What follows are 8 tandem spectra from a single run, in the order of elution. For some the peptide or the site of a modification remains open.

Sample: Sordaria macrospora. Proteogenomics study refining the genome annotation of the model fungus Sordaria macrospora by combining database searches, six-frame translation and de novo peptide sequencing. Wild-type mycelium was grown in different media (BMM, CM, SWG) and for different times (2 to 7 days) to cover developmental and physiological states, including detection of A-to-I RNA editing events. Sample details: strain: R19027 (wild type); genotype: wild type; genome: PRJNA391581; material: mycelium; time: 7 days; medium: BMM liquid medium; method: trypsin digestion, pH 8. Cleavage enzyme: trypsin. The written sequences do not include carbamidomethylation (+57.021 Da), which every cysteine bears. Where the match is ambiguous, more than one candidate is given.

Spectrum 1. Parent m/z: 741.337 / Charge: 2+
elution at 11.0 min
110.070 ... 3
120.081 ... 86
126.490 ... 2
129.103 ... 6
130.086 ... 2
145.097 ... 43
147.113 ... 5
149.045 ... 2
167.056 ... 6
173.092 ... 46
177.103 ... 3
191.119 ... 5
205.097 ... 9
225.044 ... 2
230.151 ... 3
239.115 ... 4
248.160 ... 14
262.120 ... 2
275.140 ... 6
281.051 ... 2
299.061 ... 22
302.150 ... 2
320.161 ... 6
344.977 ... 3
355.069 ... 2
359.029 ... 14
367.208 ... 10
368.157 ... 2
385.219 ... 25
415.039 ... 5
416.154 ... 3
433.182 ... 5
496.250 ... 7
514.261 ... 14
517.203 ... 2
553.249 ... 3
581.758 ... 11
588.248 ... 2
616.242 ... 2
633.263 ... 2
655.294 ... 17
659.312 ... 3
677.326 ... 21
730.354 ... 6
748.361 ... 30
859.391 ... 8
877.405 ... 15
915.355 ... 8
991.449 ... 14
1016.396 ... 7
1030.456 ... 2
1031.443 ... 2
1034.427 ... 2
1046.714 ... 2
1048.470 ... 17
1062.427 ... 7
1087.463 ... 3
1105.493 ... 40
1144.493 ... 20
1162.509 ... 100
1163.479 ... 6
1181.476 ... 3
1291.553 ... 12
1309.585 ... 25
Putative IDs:
  TAFGGGNEAYEHTK: 0.99
Chemical formula: C64H92N18O23
Share of listed intensity explained: 82%
Cleavages seen: 12 of 13
Organism: Sordaria macrospora
Precursor neutral mass: 1480.659 Da
Identified fragments: 110.070 immonium H, 120.081 immonium F, 129.103 y_1-H2O, 130.086 y_1-NH3, 145.097 a_2, 147.113 y_1, 173.092 b_2, 177.103 internal FG-CO, 205.097 internal FG, 230.151 y_2-H2O, 239.115 internal HT, 248.160 y_2, 262.120 internal FGG, 302.150 b_3-H2O, 320.161 b_3, 367.208 y_3-H2O, 368.157 internal EHT, 385.219 y_3, 496.250 y_4-H2O, 514.261 y_4, 553.249 y_10 2+, 581.758 y_11 2+, 655.294 y_12 2+, 659.312 y_5-H2O, 677.326 y_5, 730.354 y_6-H2O, 748.361 y_6, 859.391 y_7-H2O, 877.405 y_7, 991.449 y_8, 1030.456 y_9-H2O, 1031.443 y_9-NH3, 1048.470 y_9, 1105.493 y_10, 1144.493 y_11-H2O, 1162.509 y_11, 1309.585 y_12

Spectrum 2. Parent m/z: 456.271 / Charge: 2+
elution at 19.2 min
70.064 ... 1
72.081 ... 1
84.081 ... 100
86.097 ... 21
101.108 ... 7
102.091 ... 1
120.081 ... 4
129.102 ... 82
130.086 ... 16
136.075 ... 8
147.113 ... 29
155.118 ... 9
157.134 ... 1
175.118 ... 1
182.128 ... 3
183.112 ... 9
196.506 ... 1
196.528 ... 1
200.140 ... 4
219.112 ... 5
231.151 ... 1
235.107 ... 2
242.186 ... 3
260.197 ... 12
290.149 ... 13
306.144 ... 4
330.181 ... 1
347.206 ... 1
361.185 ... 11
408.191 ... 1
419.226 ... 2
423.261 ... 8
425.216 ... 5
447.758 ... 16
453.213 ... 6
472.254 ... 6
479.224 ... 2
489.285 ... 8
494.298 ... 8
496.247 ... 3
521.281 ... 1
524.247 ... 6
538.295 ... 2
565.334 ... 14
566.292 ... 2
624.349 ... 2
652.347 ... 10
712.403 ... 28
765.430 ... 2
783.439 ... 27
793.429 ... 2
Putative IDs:
  KAFAAYLK: 0.99
Chemical formula: C45H70N10O10
Share of listed intensity explained: 92%
Cleavages seen: 7 of 7
Organism: Sordaria macrospora
Precursor neutral mass: 910.527 Da
Identified fragments: 84.081 immonium K-NH3, 86.097 immonium L/I, 101.108 a_1, 120.081 immonium F, 129.102 y_1-H2O, 130.086 y_1-NH3, 136.075 immonium Y, 147.113 y_1, 182.128 b_2-H2O, 183.112 b_2-NH3, 200.140 b_2, 219.112 internal AF, 235.107 internal AY, 242.186 y_2-H2O, 260.197 y_2, 290.149 internal AFA, 306.144 internal AAY, 330.181 b_3-NH3, 347.206 b_3, 361.185 internal AFAA, 419.226 internal AAYL, 423.261 y_3, 447.758 p-NH3 2+, 453.213 internal FAAY, 472.254 b_5-NH3, 489.285 b_5, 494.298 y_4, 565.334 y_5, 624.349 a_6, 652.347 b_6, 712.403 y_6, 765.430 b_7, 783.439 y_7

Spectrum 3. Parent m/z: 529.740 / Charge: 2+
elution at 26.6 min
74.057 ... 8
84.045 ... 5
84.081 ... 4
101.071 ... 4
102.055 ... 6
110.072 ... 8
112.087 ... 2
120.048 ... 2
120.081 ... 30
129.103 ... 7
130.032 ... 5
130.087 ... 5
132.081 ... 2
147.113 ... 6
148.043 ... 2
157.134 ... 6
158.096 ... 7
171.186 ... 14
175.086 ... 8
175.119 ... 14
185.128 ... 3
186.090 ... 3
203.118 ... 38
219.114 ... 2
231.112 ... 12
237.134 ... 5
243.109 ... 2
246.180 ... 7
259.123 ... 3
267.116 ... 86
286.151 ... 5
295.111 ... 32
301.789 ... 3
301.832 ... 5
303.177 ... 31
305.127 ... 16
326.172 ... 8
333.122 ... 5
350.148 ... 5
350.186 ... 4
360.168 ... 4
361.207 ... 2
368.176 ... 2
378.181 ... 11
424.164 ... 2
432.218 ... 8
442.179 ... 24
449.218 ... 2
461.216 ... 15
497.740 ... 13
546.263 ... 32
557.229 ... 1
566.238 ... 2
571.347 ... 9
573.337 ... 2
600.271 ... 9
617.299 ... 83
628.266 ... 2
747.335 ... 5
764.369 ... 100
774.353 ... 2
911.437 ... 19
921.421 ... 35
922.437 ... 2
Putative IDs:
  M(ox)FAMRACR: 0.85
  another sequence or form: 0.15
Chemical formula: C42H71N15O11S3
Share of listed intensity explained: 39%
Cleavages seen: 3 of 7
Organism: Sordaria macrospora
Precursor neutral mass: 1057.465 Da
Identified fragments: 112.087 immonium R-NH3, 120.048 a_1, 120.081 immonium F, 175.119 y_1, 231.112 b_2-CH4SO, 267.116 a_2, 295.111 b_2, 497.740 p-CH4SO 2+, 747.335 y_6-NH3, 764.369 y_6, 911.437 y_7

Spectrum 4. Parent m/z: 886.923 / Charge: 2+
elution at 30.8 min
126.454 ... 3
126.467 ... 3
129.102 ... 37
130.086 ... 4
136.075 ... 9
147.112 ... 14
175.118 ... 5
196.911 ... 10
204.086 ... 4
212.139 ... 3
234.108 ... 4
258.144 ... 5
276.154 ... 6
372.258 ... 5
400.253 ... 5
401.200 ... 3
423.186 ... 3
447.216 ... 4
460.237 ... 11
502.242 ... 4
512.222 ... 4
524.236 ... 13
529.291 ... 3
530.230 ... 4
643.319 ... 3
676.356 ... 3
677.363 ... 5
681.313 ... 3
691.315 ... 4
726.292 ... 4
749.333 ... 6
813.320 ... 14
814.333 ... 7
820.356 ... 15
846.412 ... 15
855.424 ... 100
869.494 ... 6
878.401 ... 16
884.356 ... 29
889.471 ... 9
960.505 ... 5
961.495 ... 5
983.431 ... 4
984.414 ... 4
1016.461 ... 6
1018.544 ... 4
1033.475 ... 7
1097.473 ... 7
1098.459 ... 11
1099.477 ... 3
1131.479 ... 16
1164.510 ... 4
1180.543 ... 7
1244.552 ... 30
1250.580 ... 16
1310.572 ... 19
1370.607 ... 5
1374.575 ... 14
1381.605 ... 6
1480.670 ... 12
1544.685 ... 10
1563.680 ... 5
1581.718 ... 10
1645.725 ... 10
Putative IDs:
  KTGIEFNVASSDTM(ox)EK: 0.99
Chemical formula: C74H121N19O29S
Share of listed intensity explained: 42%
Cleavages seen: 11 of 15
Organism: Sordaria macrospora
Precursor neutral mass: 1771.831 Da
Identified fragments: 129.102 y_1-H2O, 130.086 y_1-NH3, 147.112 y_1, 212.139 b_2-H2O, 258.144 y_2-H2O, 276.154 y_2, 372.258 a_4, 400.253 b_4, 401.200 internal TGIE, 423.186 y_3, 460.237 y_4-CH4SO, 524.236 y_4, 529.291 b_5, 676.356 b_6, 726.292 y_6, 749.333 b_14 2+, 813.320 y_7, 878.401 p-NH3 2+, 884.356 y_8, 889.471 b_8, 960.505 b_9, 983.431 y_9, 1033.475 y_10-CH4SO, 1097.473 y_10, 1180.543 y_11-CH4SO, 1244.552 y_11, 1480.670 b_14-NH3

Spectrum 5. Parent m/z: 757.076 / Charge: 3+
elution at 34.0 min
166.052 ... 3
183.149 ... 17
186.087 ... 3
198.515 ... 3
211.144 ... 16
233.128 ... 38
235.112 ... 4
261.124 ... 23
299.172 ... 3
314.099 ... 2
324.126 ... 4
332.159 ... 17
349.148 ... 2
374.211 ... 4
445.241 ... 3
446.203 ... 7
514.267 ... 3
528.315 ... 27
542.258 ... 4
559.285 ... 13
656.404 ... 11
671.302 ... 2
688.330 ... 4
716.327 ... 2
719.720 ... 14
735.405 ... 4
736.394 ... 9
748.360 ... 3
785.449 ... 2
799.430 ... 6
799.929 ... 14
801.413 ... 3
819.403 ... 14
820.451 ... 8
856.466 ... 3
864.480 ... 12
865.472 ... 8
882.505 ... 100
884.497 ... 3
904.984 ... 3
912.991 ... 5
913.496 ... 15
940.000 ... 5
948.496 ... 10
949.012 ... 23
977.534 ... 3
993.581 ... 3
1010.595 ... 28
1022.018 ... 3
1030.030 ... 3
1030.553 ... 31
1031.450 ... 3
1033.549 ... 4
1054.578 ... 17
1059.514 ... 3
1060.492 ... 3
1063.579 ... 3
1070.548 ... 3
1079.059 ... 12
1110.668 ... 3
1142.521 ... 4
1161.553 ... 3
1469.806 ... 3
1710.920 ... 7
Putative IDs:
  IPYANLESGNTVKPEKPNGIK: 0.99
Chemical formula: C101H165N27O32
Share of listed intensity explained: 63%
Cleavages seen: 12 of 20
Organism: Sordaria macrospora
Precursor neutral mass: 2268.206 Da
Identified fragments: 183.149 a_2, 186.087 internal AN, 211.144 b_2, 233.128 internal PY-CO, 261.124 internal PY, 299.172 internal ANL, 332.159 internal PYA, 349.148 internal YAN, 374.211 b_3, 445.241 b_4, 446.203 internal PYAN, 528.315 y_5, 542.258 b_5-NH3, 559.285 b_5, 656.404 y_6, 688.330 internal PYANLE, 785.449 y_7, 799.430 y_15 2+, 801.413 b_7, 864.480 y_8-H2O, 865.472 y_8-NH3, 882.505 y_8, 912.991 y_17 2+, 940.000 y_18-NH3 2+, 948.496 y_18 2+, 993.581 y_9-NH3, 1010.595 y_9, 1030.030 y_19 2+, 1059.514 b_10, 1710.920 y_16

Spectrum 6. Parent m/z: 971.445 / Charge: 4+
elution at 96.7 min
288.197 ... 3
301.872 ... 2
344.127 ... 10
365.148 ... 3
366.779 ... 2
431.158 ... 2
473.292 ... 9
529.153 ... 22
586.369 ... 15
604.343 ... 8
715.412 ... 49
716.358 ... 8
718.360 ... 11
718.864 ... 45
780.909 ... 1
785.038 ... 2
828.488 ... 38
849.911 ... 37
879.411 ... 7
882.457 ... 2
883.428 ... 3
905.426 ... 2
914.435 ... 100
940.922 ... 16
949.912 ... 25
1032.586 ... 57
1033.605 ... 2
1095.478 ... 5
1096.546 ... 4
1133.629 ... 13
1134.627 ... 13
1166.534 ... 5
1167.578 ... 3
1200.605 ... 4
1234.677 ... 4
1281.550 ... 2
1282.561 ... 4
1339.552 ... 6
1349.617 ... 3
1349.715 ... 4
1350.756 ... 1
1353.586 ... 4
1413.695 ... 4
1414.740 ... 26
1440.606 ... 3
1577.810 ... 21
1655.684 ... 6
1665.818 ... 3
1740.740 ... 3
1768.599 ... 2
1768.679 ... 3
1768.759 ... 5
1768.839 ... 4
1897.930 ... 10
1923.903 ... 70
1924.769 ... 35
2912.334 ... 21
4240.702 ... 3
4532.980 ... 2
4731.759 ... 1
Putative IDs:
  KSDASNLYSEADASMDSLEGFSPMDTTGFIEINAIR: 0.90
Chemical formula: C165H256N42O62S2
Share of listed intensity explained: 34%
Cleavages seen: 15 of 35
Organism: Sordaria macrospora
Precursor neutral mass: 3881.751 Da
Identified fragments: 288.197 y_2, 344.127 internal PMD, 431.158 internal SPMD, 473.292 y_4, 586.369 y_5, 715.412 y_6, 716.358 b_7, 828.488 y_7, 879.411 b_8, 1032.586 y_9, 1095.478 b_10, 1133.629 y_10, 1134.627 y_10 isotope, 1166.534 b_11, 1234.677 y_11, 1281.550 b_12, 1349.715 y_12, 1577.810 y_14

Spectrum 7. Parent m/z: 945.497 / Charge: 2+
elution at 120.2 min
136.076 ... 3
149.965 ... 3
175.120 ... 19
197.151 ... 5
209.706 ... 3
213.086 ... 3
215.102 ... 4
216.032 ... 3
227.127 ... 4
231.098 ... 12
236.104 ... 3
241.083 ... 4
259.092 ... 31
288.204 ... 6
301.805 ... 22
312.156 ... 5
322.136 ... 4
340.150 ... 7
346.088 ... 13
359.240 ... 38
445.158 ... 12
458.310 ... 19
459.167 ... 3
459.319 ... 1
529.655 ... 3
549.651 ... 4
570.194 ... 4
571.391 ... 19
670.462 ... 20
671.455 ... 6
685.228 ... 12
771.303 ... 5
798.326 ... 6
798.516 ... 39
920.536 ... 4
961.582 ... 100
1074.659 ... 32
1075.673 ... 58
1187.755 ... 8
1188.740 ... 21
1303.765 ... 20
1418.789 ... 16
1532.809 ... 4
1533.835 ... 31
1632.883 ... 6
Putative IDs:
  EEVDDDLLYQVLVALR: 0.99
Chemical formula: C84H136N20O29
Share of listed intensity explained: 64%
Cleavages seen: 12 of 15
Organism: Sordaria macrospora
Precursor neutral mass: 1888.979 Da
Identified fragments: 136.076 immonium Y, 175.120 y_1, 215.102 internal VD, 231.098 a_2, 241.083 b_2-H2O, 259.092 b_2, 288.204 y_2, 340.150 b_3-H2O, 346.088 internal DDD, 359.240 y_3, 445.158 internal VDDD, 458.310 y_4, 570.194 b_5-H2O, 571.391 y_5, 670.462 y_6, 685.228 b_6-H2O, 798.326 b_7-H2O, 798.516 y_7, 961.582 y_8, 1074.659 y_9, 1187.755 y_10, 1532.809 y_13

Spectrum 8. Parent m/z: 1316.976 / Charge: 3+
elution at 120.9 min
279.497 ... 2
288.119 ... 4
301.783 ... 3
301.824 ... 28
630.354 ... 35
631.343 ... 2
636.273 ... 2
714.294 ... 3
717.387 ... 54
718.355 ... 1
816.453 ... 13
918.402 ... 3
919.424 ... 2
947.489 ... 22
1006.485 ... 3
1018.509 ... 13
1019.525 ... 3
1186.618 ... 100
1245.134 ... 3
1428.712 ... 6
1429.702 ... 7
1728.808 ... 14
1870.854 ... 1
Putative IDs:
  SEAFNSIVDAAFDEGILTVVAAGNENQPAAMVSPASSIR: 0.60
  another sequence or form: 0.40
Precursor neutral mass: 3947.906 Da
Identified fragments: 288.119 b_3, 630.354 y_6, 636.273 b_6, 717.387 y_7, 816.453 y_8, 947.489 y_9, 1186.618 y_12, 1428.712 y_14, 1728.808 y_17